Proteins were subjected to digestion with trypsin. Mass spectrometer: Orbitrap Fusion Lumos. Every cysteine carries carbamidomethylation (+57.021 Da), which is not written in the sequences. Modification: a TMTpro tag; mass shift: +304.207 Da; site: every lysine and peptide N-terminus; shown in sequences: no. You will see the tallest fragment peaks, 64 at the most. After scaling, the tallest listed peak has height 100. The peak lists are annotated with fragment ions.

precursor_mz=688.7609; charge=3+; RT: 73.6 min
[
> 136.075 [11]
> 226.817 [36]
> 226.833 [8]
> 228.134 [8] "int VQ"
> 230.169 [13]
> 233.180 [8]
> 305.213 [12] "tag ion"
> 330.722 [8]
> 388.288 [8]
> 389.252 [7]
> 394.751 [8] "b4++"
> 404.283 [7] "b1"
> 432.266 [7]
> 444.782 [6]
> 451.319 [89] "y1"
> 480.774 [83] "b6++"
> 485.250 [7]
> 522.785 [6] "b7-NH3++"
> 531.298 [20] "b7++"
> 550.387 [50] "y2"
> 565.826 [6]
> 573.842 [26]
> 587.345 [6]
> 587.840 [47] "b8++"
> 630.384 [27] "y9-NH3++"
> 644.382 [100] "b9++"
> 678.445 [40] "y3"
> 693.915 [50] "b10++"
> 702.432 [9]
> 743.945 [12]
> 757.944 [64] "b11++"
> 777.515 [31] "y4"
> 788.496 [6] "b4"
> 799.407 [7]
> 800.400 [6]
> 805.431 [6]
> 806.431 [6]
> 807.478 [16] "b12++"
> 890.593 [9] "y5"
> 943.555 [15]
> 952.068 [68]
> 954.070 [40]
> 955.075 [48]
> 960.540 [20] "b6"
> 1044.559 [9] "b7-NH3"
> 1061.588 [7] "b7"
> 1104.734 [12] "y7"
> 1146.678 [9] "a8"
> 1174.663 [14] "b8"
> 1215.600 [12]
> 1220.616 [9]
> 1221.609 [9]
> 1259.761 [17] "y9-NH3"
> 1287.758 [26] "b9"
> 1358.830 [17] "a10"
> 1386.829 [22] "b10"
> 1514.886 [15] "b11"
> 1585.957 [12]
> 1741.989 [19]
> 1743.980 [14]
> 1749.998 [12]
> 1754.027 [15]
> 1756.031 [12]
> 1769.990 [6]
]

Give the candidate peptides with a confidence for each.
VLRDGDTLLVQVK (confident)

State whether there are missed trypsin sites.
1 altogether: after R3.